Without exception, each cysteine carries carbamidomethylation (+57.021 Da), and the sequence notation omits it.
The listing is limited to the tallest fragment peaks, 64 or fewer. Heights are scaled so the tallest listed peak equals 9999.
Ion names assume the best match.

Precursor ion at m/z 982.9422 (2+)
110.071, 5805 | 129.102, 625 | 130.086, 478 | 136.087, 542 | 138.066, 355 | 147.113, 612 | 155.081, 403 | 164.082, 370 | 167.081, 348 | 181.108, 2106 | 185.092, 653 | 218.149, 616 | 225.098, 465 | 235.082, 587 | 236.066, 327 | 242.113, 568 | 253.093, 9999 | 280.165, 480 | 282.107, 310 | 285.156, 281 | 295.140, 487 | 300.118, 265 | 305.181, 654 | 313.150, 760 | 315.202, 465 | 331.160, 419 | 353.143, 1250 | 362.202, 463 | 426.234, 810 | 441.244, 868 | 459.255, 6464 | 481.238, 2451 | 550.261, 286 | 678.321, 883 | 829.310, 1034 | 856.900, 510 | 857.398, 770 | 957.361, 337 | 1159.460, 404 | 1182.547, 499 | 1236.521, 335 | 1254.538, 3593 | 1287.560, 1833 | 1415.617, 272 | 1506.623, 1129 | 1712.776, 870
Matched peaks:
- H immonium, 110.071
- y1-H2O+, 129.102
- y1-NH3+, 130.086
- y1+, 147.113
- int(PG), 155.081
- int(PS-H2O), 167.081
- int(PS), 185.092
- y2+, 218.149
- a2+, 225.098
- b2-H2O+, 235.082
- int(PGS), 242.113
- b2+, 253.093
- int(DPS-H2O), 282.107
- int(DPS), 300.118
- y3+, 305.181
- int(PGSA), 313.150
- y4+, 362.202
- int(PSLQ), 426.234
- y5-H2O+, 441.244
- y5+, 459.255
- b5+, 550.261
- b6+, 678.321
- y16++, 856.900
- y16++ M+1, 857.398
- y12+, 1287.560
- y13+, 1415.617
- b13+, 1506.623
- y16+, 1712.776
Likeliest peptide: HDPSLQPWSASYDPGSAK + a sodium ion in place of a proton (+21.982 Da) (site open) [0.40]

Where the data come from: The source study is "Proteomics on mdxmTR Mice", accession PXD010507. Species sampled: Mus musculus. Conditions of this sample: strain: mdxmTR; material: skeletal muscle. Protease used: trypsin. Instrument for these spectra: Q Exactive.